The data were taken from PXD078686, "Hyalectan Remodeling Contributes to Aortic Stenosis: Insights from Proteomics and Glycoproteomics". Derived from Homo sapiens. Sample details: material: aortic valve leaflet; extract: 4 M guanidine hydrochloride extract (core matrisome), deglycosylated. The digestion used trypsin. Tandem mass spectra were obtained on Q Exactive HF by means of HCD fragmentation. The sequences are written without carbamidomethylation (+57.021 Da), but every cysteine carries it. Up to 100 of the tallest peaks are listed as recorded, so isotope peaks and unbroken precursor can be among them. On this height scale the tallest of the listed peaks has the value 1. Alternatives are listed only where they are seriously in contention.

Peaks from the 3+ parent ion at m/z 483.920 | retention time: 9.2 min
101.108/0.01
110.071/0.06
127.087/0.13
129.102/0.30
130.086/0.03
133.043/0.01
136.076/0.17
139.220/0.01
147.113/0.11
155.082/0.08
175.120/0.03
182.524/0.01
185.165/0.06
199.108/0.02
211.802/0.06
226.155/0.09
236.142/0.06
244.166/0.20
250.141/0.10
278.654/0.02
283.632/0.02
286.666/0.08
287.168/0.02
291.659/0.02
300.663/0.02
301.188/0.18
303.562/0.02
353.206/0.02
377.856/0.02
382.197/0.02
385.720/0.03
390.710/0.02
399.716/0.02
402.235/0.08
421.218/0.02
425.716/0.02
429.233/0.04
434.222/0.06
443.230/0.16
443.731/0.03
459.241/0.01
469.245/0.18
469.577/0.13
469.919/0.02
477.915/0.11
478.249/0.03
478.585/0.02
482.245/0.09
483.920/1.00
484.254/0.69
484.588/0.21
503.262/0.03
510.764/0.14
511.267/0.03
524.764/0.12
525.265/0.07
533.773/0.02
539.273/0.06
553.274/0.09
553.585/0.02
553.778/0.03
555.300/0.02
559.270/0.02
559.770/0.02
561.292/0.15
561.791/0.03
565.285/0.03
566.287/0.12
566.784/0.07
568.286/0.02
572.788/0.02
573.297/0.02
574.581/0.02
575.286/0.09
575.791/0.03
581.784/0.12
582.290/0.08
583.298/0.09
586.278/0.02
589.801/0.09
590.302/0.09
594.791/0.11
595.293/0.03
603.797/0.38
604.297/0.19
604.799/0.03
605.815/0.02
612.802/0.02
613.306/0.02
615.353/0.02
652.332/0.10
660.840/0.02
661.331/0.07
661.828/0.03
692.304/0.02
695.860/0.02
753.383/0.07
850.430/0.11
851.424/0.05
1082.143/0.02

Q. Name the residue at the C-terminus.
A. K, lysine.

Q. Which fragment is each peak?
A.
mz,ion
483.92,precursor^3
484.25,precursor^3 isotope
603.80,b11^2
129.10,y1-H2O
484.59,precursor^3 2nd isotope
244.17,y2
604.30,b11^2 isotope
301.19,y3
136.08,immonium Y
443.23,b8^2
127.09,internal GP-CO
524.76,b9^2
566.29,b10-H2O^2
147.11,y1
850.43,y8
594.79,b11-H2O^2
477.92,precursor-H2O^3
250.14,b4^2
652.33,y6
575.29,b10^2
482.25,b4-NH3
226.16,y2-H2O
583.30,b5-NH3
155.08,internal GP
402.24,y4
566.78,b10-H2O^2 isotope
753.38,y7
525.27,b9^2 isotope
434.22,b8-H2O^2
130.09,y1-NH3
443.73,b8^2 isotope
478.25,precursor-H2O^3 isotope
604.80,b11^2 2nd isotope
595.29,b11-H2O^2 isotope
575.79,b10^2 isotope
399.72,b7^2
291.66,b5-H2O^2
425.72,y8^2
300.66,b5^2
478.59,precursor-H2O^3 2nd isotope
390.71,b7-H2O^2
199.11,internal TP
353.21,b3-NH3
101.11,immonium K

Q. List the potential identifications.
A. RRGETPTSYTGPK
Conf.: 0.99
Alternatives: none close

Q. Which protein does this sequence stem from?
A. MAM domain-containing protein 2 (MAMDC2, Q7Z304), residues 531 to 543.

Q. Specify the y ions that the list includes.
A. y1, y2, y3, y4, y6, y7 and y8.

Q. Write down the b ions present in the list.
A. b4, b5, b7, b8, b9, b10 and b11.

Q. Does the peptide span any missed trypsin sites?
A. 2 found, after R1 and R2.